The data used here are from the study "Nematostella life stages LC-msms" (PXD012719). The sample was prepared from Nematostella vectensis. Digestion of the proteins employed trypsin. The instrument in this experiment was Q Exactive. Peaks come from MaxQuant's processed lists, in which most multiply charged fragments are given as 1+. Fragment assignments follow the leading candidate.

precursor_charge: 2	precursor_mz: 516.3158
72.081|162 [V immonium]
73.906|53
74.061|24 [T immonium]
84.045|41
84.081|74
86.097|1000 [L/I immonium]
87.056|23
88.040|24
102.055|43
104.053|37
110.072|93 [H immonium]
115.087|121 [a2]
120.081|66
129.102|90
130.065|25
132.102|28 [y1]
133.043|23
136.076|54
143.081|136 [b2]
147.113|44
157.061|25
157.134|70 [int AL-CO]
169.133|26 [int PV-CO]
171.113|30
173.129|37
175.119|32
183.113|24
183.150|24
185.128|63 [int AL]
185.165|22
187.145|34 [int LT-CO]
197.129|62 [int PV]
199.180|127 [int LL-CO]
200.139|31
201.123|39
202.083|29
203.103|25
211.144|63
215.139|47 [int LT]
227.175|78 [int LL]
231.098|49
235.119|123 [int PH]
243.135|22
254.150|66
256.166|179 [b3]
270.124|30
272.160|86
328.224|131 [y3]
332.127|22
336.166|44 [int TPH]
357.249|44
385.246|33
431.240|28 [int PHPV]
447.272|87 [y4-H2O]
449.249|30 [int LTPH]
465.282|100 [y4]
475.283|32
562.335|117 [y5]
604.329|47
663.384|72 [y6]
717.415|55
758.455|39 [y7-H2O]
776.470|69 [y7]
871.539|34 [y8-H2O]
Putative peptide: AALLTPHPVL
Confidence: firm, 99%
Modified residues: none
Chemical formula: C49H82N12O12
Theoretical neutral mass: 1030.6175 Da
Precursor error: -0.5 ppm
Species: Nematostella vectensis
Measured neutral mass: 1030.617 Da
Peptide ends: one end was not made by the enzyme
Residues whose order the peaks leave open: P8-V9